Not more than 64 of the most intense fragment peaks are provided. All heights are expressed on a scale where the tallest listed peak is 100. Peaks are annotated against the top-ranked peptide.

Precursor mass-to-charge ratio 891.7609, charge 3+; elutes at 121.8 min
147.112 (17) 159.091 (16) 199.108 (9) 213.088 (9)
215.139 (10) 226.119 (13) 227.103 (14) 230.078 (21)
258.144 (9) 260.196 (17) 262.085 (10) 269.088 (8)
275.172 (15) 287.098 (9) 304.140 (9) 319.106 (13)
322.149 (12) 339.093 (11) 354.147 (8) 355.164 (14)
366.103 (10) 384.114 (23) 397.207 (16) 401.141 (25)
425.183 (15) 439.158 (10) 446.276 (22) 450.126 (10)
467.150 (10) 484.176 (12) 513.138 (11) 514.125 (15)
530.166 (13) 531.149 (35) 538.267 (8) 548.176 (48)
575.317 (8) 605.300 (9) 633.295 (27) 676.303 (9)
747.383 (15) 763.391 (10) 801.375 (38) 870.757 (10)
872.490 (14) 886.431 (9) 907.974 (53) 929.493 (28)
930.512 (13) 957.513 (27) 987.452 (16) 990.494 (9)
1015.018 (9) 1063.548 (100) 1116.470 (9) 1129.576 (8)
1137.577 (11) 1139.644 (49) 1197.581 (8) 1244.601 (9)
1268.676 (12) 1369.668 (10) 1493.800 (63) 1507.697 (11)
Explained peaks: 147.112 y1 | 159.091 immonium W | 199.108 int. EP-CO | 213.088 int. PD | 226.119 int. PQ | 227.103 int. EP | 230.078 b2 | 260.196 y2 | 262.085 int. NM(+15.99) | 269.088 b3-H2O | 287.098 b3 | 304.140 int. PSH-H2O | 319.106 int. GNM(+15.99) | 322.149 int. PSH | 384.114 b4-NH3 | 397.207 int. EPLG | 401.141 b4 | 446.276 y3 | 484.176 b5-CH4SO | 530.166 b5-H2O | 531.149 b5-NH3 | 548.176 b5 | 575.317 y4 | 633.295 int. PDVPSH | 676.303 int. PSHPQE | 872.490 y7 | 907.974 y16^2 | 957.513 y17^2 | 1015.018 y18^2 | 1063.548 y19^2 | 1116.470 b11-CH4SO | 1139.644 y10 | 1268.676 y11 | 1493.800 y13
Top candidate: DNGNM(+15.99)PDVPSHPQEPLGPSLEWLK (possible, 50%); or DNGNM(+15.99)PDVPSHPQEPLGPSLEWIK (possible, 50%)
These differ only by I and L, which have the same mass.
Observed mass: 2672.261 Da

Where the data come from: The sample was taken from Rattus norvegicus. Protein cleavage by trypsin. Fragmentation was carried out by HCD, with Q Exactive as the instrument.